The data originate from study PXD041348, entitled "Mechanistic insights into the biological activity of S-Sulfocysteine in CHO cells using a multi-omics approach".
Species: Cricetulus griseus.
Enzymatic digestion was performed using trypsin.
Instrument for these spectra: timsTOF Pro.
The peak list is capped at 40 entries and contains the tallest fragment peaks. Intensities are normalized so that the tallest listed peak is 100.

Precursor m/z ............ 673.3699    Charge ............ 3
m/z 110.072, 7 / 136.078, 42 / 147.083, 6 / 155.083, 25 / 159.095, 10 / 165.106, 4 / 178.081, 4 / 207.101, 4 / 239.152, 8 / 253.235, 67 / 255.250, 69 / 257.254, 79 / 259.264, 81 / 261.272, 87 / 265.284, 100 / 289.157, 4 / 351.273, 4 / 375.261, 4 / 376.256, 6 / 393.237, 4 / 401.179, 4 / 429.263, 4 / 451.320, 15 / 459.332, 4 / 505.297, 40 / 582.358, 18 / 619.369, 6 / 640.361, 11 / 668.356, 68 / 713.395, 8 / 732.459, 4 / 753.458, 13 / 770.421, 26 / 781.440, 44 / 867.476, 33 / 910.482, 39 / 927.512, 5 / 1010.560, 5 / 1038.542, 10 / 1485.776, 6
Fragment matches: 451.320 [y(1) +K[+304.2071]] | 582.358 [y(2) +M] | 713.395 [y(3) +M] | 770.421 [y(4) +G] | 867.476 [y(5) +P] | 376.256 [b(1) +[+304.2071]-A] | 505.297 [b(2) +E] | 668.356 [b(3) +Y] | 781.440 [b(4) +L] | 910.482 [b(5) +E] | 1038.542 [b(6) +Q] | 640.361 [a(3)] | 136.078 [imm. Y]
Sequence: [+304.2071]-AEYLEQLPGMMK[+304.2071] (99%)
Modifications: a TMTpro tag on the N-terminus and a TMTpro tag on K12
Molecular formula: C78[13C]14H150N16[15N]4O25S2
Monoisotopic mass: 2017.0874 Da
Explained intensity: 37%
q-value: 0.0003
Residues the ladder does not order: none